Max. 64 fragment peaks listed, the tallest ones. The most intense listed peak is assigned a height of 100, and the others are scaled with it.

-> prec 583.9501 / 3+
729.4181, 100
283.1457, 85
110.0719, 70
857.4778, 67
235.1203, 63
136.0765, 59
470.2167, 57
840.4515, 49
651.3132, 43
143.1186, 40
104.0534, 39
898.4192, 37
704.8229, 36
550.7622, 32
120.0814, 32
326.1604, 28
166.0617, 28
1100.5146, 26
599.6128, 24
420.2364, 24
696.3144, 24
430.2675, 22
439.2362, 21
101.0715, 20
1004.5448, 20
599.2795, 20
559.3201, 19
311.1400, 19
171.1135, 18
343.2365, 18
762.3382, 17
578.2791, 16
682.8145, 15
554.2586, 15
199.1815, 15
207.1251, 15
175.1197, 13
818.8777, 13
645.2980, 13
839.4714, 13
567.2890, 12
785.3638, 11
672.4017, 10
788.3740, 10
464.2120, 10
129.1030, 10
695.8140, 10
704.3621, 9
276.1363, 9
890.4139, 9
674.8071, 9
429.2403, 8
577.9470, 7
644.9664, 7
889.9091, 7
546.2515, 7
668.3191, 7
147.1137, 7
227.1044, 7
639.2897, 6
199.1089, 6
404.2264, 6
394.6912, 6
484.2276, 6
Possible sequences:
- ILDPNVLGGEHYGTAR plus a calcium ion in place of two protons (+37.947 Da), site not determined (confidence 0.40)
Explained peaks: 110.0719 [imm. H], 136.0765 [imm. Y], 470.2167 [y13+++], 704.8229 [y13++], 696.3144 [y13-NH3++], 599.2795 [y11++], 762.3382 [y14++], 578.2791 [prec-NH3+++], 199.1815 [a2+], 175.1197 [y1+], 818.8777 [y15++], 567.2890 [y5+], 788.3740 [b15++], 695.8140 [y13-H2O++], 704.3621 [y6+], 577.9470 [prec-H2O+++], 546.2515 [y15+++], 404.2264 [y4+]

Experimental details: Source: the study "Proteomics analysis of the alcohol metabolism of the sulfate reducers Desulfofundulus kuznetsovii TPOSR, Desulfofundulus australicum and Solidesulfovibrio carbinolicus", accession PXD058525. The sample: material: cells; genotype: wild type; treatment: electron donor: ethanol; dose: 20 mM; medium: sulfate basal medium with cobalt and vitamin B12; time: mid-exponential phase. Digestion protease: trypsin. Fragment spectra were generated by HCD and measured on Orbitrap Exploris 480.